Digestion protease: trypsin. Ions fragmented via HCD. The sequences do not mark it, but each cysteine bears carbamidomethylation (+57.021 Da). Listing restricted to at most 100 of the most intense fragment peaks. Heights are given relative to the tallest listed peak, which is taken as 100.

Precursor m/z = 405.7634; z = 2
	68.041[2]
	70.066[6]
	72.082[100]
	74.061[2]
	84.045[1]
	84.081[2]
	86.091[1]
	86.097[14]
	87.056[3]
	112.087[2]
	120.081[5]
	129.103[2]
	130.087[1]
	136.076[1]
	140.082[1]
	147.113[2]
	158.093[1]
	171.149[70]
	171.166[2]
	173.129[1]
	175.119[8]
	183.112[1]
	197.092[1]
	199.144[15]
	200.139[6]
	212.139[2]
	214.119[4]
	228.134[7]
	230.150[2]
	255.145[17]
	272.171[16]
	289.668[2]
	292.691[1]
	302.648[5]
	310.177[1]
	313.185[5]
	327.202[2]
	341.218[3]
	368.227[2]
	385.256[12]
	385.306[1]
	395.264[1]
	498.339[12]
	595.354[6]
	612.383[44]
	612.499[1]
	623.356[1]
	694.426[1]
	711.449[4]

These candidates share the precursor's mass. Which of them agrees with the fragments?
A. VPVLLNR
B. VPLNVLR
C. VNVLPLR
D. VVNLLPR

(D)

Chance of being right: 99%
Fragment matches: 72.082 immonium V, 171.149 a2, 612.383 y5, 255.145 y2-NH3, 272.171 y2, 199.144 b2, 86.097 immonium L/I, 385.256 y3, 498.339 y4, 175.119 y1, 228.134 internal-NL, 200.139 internal-NL-CO, 70.066 immonium P, 595.354 y5-NH3, 313.185 b3, 214.119 internal-VN, 711.449 y6, 341.218 internal-NLL, 87.056 immonium N, 327.202 internal-VNL, 368.227 y3-NH3, 112.087 immonium R-NH3, 158.093 y1-NH3, 694.426 y6-NH3